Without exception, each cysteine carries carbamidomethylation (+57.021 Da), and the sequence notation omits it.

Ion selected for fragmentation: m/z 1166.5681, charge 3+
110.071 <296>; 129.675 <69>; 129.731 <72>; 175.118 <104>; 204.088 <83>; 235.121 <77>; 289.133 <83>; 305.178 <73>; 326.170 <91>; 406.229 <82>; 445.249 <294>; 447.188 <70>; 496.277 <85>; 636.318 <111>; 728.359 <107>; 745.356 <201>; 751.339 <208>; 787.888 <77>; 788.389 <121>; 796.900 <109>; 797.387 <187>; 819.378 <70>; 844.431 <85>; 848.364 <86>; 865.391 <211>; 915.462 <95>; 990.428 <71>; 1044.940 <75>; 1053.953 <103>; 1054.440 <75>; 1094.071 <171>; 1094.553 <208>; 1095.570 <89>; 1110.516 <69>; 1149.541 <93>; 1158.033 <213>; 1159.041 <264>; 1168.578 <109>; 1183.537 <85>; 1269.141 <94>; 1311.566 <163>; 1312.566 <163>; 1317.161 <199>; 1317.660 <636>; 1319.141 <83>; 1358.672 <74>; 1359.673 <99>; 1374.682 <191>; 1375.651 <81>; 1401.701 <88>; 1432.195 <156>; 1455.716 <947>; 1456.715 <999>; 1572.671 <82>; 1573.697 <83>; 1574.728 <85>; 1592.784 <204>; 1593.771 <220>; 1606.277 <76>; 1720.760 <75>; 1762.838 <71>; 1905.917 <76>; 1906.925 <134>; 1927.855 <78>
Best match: KCFSIDNPGYEPEVVAVHPGGETVAVGGADGNVR
Reliability: fairly high
Modifications: only the fixed ones
Backbone bonds with an ion: 13 of 33
Precursor neutral mass: 3496.682 Da
Assigned peaks: 110.071 -> imm(H); 175.118 -> y1; 235.121 -> HP internal; 289.133 -> b2; 326.170 -> PEV internal; 445.249 -> y4; 447.188 -> PGYE internal; 496.277 -> PEVVA internal; 636.318 -> b5; 728.359 -> y16++; 745.356 -> y8; 751.339 -> b6; 787.888 -> y17-H2O++; 788.389 -> y17-NH3++; 796.900 -> y17++; 844.431 -> y9; 848.364 -> b7-NH3; 865.391 -> b7; 915.462 -> y10; 1094.071 -> y23++; 1183.537 -> b22-NH3++; 1311.566 -> b11; 1312.566 -> b11 13C; 1317.161 -> y27++; 1319.141 -> b25-NH3++; 1358.672 -> y15; 1359.673 -> y15 13C; 1455.716 -> y16; 1456.715 -> y16 13C; 1592.784 -> y17; 1905.917 -> b17; 1906.925 -> b17 13C

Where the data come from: Source species: Bos taurus. Rumen epithelium ground in liquid nitrogen, lysed in urea buffer, reduced, alkylated, acetone precipitated, trypsin digested and C18 desalted. Label-free nanoLC-MS/MS on a C18 column with a Q Exactive HF, data-dependent top-40 HCD. Sample details: strain: Holstein; material: rumen epithelium. Enzyme used for proteolysis: trypsin. How were the spectra acquired? On Q Exactive HF, using HCD.